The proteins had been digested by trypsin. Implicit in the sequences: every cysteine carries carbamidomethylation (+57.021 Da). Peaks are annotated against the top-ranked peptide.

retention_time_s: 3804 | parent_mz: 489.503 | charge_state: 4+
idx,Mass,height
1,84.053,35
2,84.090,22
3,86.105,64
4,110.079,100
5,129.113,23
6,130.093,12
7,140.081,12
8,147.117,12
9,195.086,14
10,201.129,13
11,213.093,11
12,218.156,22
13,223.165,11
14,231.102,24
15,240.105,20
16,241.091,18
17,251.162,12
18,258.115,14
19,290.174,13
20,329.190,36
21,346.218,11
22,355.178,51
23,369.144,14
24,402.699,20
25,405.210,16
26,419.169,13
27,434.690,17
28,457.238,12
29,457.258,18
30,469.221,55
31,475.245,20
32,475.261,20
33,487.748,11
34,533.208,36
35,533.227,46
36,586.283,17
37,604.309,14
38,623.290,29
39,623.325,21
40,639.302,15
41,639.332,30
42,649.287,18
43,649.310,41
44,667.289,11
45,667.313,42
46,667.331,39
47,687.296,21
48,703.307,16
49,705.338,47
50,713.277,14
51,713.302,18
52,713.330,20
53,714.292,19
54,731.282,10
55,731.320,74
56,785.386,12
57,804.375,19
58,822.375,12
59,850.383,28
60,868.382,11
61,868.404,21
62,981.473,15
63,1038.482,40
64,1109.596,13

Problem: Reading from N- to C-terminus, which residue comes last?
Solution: It is lysine (K).

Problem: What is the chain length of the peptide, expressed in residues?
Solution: Residues: 17.

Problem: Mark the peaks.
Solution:
y4+: 475.245
y6+ +TE: 705.338
b3+ +RM(+15.99)D: 419.169
b4+ +N: 533.208
b6+ +PT: 731.320
b7+ +H: 868.382
b7++: 434.690
b8+ +L: 981.473
b9+ +G: 1038.482
y4-H2O+: 457.238
y5-H2O+: 586.283
y11-NH3++: 604.309
b6-CH4SO+: 667.313
b6-H2O+: 713.302
b6-NH3+: 714.292
b7-CH4SO+: 804.375
b12-H2O++: 667.331
a1+: 129.113

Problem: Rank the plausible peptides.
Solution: RM(+15.99)DNPTHLGVITEEQAK - 99%

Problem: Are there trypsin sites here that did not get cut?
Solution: Yes, 1: after R1.